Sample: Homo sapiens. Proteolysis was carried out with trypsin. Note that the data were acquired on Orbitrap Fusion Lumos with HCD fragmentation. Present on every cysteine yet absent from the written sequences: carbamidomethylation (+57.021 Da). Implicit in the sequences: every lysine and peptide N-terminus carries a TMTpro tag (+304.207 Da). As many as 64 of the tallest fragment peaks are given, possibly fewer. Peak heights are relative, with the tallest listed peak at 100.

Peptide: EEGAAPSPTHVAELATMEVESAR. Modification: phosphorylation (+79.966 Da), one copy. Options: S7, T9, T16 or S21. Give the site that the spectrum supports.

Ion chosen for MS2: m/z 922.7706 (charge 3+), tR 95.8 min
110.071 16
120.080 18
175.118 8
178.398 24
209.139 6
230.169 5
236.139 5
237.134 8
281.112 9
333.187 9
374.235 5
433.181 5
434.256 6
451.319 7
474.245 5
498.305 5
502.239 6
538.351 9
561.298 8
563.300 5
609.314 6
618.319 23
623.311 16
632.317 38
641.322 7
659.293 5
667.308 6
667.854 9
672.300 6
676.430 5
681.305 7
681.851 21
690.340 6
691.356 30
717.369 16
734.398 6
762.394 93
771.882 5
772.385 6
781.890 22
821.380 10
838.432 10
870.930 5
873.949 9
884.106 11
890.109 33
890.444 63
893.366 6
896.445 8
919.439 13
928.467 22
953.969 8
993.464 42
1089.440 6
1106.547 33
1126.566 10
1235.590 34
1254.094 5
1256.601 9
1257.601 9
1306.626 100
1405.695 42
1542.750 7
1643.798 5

Compatible with y16 2+ at 870.930 and y15 at 1643.798: S7. Not compatible: T9. Putting the modification on S7 matches y9 at 993.464, y12 at 1306.626 and y13 at 1405.695; putting it on T16 does not. A modification at S7 accounts for y9 at 993.464, y12 at 1306.626 and y13 at 1405.695, whereas one at S21 does not. It sits on S7: EEGAAPS(+79.97)PTHVAELATMEVESAR.

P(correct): 99%
What each peak is: y1 175.118 | y3 333.187 | y5 561.298 | y6 690.340 | y7 821.380 | y9 993.464 | y10 1106.547 | y11 1235.590 | y12 1306.626 | y13 1405.695 | y14 1542.750 | y14 2+ 771.882 | y15 1643.798 | y16 2+ 870.930 | b1 434.256 | b2 563.300 | b4 691.356 | b5 762.394 | b10 2+ 681.305 | y18-H3PO4 2+ 953.969 | b7-H3PO4 928.467 | b9-H3PO4 1126.566 | b10-H3PO4 2+ 632.317 | b10-H2O 2+ 672.300 | b11-H3PO4 2+ 681.851 | b12-H3PO4 2+ 717.369 | b13-H3PO4 2+ 781.890 | b14-H3PO4 2+ 838.432 | b15-H3PO4 2+ 873.949 | a5 734.398 | precursor-H3PO4 3+ 890.109 | internal HV-CO 209.139 | internal HV 237.134 | imm. H 110.071 | y14 2+ isotope 772.385 | precursor-H3PO4 3+ isotope 890.444